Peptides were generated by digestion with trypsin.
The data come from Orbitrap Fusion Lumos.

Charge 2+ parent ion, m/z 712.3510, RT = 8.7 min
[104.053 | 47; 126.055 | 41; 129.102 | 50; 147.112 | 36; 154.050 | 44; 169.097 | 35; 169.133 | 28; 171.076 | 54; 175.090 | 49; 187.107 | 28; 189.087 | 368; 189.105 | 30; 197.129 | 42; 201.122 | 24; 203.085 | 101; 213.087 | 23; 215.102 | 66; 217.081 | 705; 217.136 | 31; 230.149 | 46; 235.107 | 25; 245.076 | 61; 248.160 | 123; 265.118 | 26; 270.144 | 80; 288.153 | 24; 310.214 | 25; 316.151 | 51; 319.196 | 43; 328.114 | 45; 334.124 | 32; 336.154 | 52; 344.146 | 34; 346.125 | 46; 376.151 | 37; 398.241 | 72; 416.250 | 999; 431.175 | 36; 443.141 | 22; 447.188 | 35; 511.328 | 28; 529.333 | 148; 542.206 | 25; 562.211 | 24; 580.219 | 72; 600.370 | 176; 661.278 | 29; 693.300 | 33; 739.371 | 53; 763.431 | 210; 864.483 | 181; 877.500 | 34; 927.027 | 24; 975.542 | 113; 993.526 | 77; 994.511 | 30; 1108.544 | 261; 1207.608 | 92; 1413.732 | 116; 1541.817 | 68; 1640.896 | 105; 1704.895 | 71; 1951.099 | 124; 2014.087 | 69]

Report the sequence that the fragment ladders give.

For the precursor at m/z 712.3510 in charge state 2+, the neutral mass is 1422.687 Da.

y ladder as read from the C-terminus, with water plus a proton (19.018) as the base:
y1 147.112: +128.094 = K
y2 248.160: +101.048 = T
y3 319.196: +71.036 = A
y4 416.250: +97.054 = P
y5 529.333: +113.083 = L/I
y6 600.370: +71.037 = A
y7 763.431: +163.061 = Y
y8 864.483: +101.052 = T
y9 993.526: +129.043 = E
y10 1108.544: +115.018 = D
y11 1207.608: +99.064 = V
What remains between the final y ion and the whole peptide (MH+)? 216.09 = perhaps D + T, or E + S (order unknown)

Take a proton (1.007) as the start and read the b series from the N-terminus:
b2 217.081: +216.074 = perhaps D + T, or E + S (order unknown)
b3 316.151: +99.070 = V
b4 431.175: +115.024 = D
b6 661.278: +230.103 = perhaps E + T, or M + V (order unknown)

Partial sequence: <gap 216.074>VDETYALPATK. L is written for L/I.

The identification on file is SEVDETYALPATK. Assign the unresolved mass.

216.074 Da is SE, whose residues add up to 216.075.
The whole peptide comes to 1422.688 Da, against 1422.687 measured.

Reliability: 0.99
Annotated peaks:
147.112,y1
248.160,y2
319.196,y3
416.250,y4
529.333,y5
600.370,y6
763.431,y7
864.483,y8
993.526,y9
1108.544,y10
1207.608,y11
217.081,b2
316.151,b3
431.175,b4
661.278,b6
129.102,y1-H2O
230.149,y2-H2O
398.241,y4-H2O
511.328,y5-H2O
542.206,b5-H2O
189.087,a2
288.153,a3
169.097,internal PA
187.107,internal VD-CO
215.102,internal VD
235.107,internal YA
245.076,internal DE
265.118,internal TY
270.144,internal PAT
328.114,internal DET-H2O
336.154,internal TYA
344.146,internal EVD
346.125,internal DET